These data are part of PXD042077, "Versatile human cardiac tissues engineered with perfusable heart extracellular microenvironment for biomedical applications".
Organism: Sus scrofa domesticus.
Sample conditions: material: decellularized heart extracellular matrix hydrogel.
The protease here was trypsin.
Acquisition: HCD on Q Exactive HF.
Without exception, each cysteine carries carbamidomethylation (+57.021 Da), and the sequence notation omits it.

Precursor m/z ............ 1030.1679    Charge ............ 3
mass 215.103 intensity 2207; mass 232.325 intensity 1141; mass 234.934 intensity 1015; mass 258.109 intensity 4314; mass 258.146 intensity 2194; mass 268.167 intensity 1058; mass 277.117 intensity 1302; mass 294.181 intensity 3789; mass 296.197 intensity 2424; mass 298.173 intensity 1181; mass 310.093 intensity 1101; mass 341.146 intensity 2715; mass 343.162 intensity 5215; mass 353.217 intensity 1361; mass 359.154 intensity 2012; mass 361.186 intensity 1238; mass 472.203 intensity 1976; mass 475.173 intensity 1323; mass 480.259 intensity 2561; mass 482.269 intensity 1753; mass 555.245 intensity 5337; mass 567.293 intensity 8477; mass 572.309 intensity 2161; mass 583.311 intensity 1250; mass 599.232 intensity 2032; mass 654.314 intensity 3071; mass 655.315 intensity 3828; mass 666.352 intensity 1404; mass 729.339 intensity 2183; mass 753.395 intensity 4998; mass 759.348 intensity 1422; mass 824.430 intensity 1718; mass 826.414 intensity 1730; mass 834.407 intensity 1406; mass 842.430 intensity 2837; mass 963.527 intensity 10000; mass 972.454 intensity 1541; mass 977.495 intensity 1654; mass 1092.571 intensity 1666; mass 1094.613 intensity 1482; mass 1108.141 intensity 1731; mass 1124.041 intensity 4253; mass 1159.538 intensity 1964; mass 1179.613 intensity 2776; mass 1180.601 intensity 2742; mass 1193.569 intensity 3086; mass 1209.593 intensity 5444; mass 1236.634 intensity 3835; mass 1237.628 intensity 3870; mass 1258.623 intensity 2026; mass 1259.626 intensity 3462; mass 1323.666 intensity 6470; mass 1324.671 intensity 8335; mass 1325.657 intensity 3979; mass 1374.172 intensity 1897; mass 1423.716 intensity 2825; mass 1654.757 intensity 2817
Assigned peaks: b2 215.103; QE internal 258.109; TVG internal 258.146; GLP internal 268.167; y2 294.181; PVV internal 296.197; QET-H2O internal 341.146; b3 343.162; QET internal 359.154; b4 472.203; y3 480.259; y8 2+ 482.269; b5-H2O 555.245; y4 567.293; b6-H2O 654.314; y5 666.352; b7 729.339; y6 753.395; b8-H2O 824.430; b8 842.430; y8 963.527; y9 1092.571; y20 2+ 1124.041; y10 1179.613; y21 2+ 1180.601; y11 1236.634; y11 M+1 1237.628; y23 2+ 1258.623; y12 1323.666; y12 M+1 1324.671
Suggested sequence: DVQETVGLPVVFECAVSGSEPISVSWFK + a sodium ion in place of a proton (+21.982 Da) (site open) [0.90]
Neutral mass: 3087.482 Da